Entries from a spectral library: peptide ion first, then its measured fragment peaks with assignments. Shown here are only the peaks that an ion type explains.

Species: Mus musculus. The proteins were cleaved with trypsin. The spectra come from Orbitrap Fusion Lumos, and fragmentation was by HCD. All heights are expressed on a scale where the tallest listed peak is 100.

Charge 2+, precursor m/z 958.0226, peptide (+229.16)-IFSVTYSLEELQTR
120.08 | 6 (immonium F)
136.08 | 7 (immonium Y)
158.09 | 4 (y1-NH3)
175.12 | 16 (y1)
201.12 | 3 (VT internal)
215.14 | 3 (LE-CO internal)
230.17 | 100 (whole tag)
242.15 | 3 (LQ internal)
243.13 | 3 (LE internal)
259.09 | 4 (EE internal)
259.14 | 4 (y2-NH3)
276.17 | 5 (y2)
315.26 | 37 (a1)
334.14 | 4 (TYS-H2O internal)
343.25 | 36 (b1)
352.15 | 2 (TYS internal)
372.18 | 3 (LEE internal)
387.20 | 3 (y3-NH3)
404.23 | 3 (y3)
459.21 | 3 (SLEE internal)
462.33 | 6 (a2)
490.32 | 18 (b2)
517.31 | 18 (y4)
549.36 | 5 (a3)
559.34 | 5 (b3-H2O)
577.36 | 29 (b3)
628.34 | 2 (y5-H2O)
646.35 | 14 (y5)
648.43 | 7 (a4)
658.41 | 5 (b4-H2O)
676.42 | 18 (b4)
749.48 | 4 (a5)
759.46 | 8 (b5-H2O)
775.40 | 3 (y6)
777.47 | 16 (b5)
888.48 | 5 (y7)
922.53 | 2 (b6-H2O)
940.53 | 8 (b6)
975.51 | 10 (y8)
1009.56 | 8 (b7-H2O)
1027.57 | 11 (b7)
1028.57 | 11 (b7 13C)
1122.64 | 3 (b8-H2O)
1138.57 | 7 (y9)
1221.61 | 2 (y10-H2O)
1239.62 | 14 (y10)
1269.69 | 5 (b9)
1270.70 | 8 (b9 13C)
1338.69 | 4 (y11)
1398.74 | 4 (b10)
1425.72 | 9 (y12)
1554.78 | 3 (y13-H2O)
1555.78 | 8 (y13-NH3)
1572.79 | 12 (y13)
Probability correct: 99%

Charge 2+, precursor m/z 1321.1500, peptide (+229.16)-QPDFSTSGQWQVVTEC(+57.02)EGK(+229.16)
159.09 | 5 (immonium W)
185.09 | 5 (PD-CO internal)
213.09 | 11 (PD internal)
230.17 | 100 (whole tag)
315.15 | 5 (QW internal)
330.23 | 49 (a1)
358.23 | 100 (b1)
360.16 | 5 (PDF internal)
376.28 | 29 (y1)
433.30 | 49 (y2)
447.19 | 3 (PDFS internal)
562.34 | 14 (y3)
570.31 | 66 (b3)
689.38 | 4 (a4)
717.38 | 18 (b4)
722.37 | 42 (y4)
776.42 | 6 (a5)
804.41 | 14 (b5)
833.40 | 6 (y5-H2O)
851.41 | 34 (y5)
877.47 | 7 (a6)
887.44 | 6 (b6-H2O)
905.46 | 15 (b6)
952.46 | 78 (y6)
964.49 | 5 (a7)
992.49 | 8 (b7)
1031.50 | 6 (b8-H2O)
1033.52 | 5 (y7-H2O)
1049.51 | 9 (b8)
1051.53 | 57 (y7)
1149.57 | 13 (a9)
1150.60 | 34 (y8)
1177.57 | 41 (b9)
1261.63 | 10 (y9-NH3)
1278.66 | 25 (y9)
1312.64 | 10 (p-NH3 2+)
1335.66 | 8 (a10)
1363.65 | 18 (b10)
1463.71 | 6 (a11)
1464.74 | 25 (y10)
1491.71 | 23 (b11)
1590.77 | 12 (b12)
1649.81 | 10 (y12)
1689.83 | 4 (b13)
1736.86 | 7 (y13)
Probability correct: 99%

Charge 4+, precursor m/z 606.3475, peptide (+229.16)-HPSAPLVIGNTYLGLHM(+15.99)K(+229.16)
136.08 | 13 (immonium Y)
230.17 | 85 (whole tag)
267.16 | 25 (b3-H2O 2+)
273.12 | 10 (GNT internal)
276.16 | 7 (b3 2+)
298.69 | 11 (y3-CH4SO 2+)
302.67 | 37 (b4-H2O 2+)
311.68 | 28 (b4 2+)
330.69 | 8 (y3 2+)
339.23 | 9 (a1)
360.21 | 31 (b5 2+)
367.23 | 72 (b1)
376.28 | 100 (y1)
416.75 | 24 (b6 2+)
459.31 | 40 (y2-CH4SO)
523.31 | 18 (y2)
551.31 | 18 (b3)
594.36 | 21 (a4)
596.37 | 40 (y3-CH4SO)
604.34 | 23 (y8 2+)
622.35 | 94 (b4)
657.87 | 14 (y10-CH4SO 2+)
660.37 | 20 (y3)
689.87 | 10 (y10 2+)
690.37 | 11 (y10 2+ 13C)
709.45 | 9 (y4-CH4SO)
766.48 | 53 (y5-CH4SO)
804.49 | 11 (a6)
830.48 | 27 (y5)
832.49 | 35 (b6)
879.56 | 24 (y6-CH4SO)
931.56 | 19 (b7)
1042.63 | 8 (y7-CH4SO)
Probability correct: 99%

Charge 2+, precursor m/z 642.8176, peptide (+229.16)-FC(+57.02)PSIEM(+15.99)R
158.09 | 4 (y1-NH3)
175.12 | 11 (y1)
230.17 | 17 (whole tag)
258.16 | 24 (y2-CH4SO)
322.15 | 3 (y2)
345.12 | 2 (C(+57.02)PS internal)
349.24 | 7 (a1)
377.24 | 11 (b1)
387.20 | 1 (y3-CH4SO)
427.22 | 1 (PSIE internal)
509.27 | 7 (a2)
537.27 | 18 (b2)
587.32 | 1 (y5-CH4SO)
610.82 | 100 (p-CH4SO 2+)
684.37 | 13 (y6-CH4SO)
693.36 | 4 (a4)
703.34 | 5 (b4-H2O)
721.35 | 18 (b4)
748.37 | 1 (y6)
806.44 | 14 (a5)
816.43 | 2 (b5-H2O)
834.44 | 14 (b5)
844.40 | 13 (y7-CH4SO)
935.48 | 8 (a6)
963.48 | 22 (b6)
1046.51 | 2 (b7-CH4SO)
Probability correct: 99%